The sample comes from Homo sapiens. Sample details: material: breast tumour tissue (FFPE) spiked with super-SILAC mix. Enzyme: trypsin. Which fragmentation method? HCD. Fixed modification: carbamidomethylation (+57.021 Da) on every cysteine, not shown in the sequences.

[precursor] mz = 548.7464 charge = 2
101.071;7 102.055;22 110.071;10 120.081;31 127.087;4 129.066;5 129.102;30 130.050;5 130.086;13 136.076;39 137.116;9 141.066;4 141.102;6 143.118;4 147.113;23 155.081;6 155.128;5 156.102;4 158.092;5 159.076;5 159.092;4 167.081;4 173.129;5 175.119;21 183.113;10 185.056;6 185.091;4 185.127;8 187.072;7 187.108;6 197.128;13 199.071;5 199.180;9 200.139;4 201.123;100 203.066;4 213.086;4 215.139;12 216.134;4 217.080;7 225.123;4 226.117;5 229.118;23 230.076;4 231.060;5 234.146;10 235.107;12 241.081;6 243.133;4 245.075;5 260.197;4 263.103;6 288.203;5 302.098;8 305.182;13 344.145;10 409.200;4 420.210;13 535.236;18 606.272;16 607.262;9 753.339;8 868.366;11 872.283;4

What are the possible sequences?
DLDFAN(+0.98)DASK (confidence 0.99)

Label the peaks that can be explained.
immonium F = 120.081, y1-H2O+ = 129.102, y1-NH3+ = 130.086, int AS-H2O = 141.066, y1+ = 147.113, int AS = 159.076, int AN(+0.98) = 187.072, a2+ = 201.123, int N(+0.98)D-CO = 203.066, y2-H2O+ = 216.134, b2+ = 229.118, int N(+0.98)D = 231.060, y2+ = 234.146, int DF-CO = 235.107, int DF = 263.103, int AN(+0.98)D = 302.098, y3+ = 305.182, b3+ = 344.145, y4+ = 420.210, y5+ = 535.236, y6+ = 606.272, y7+ = 753.339, y8+ = 868.366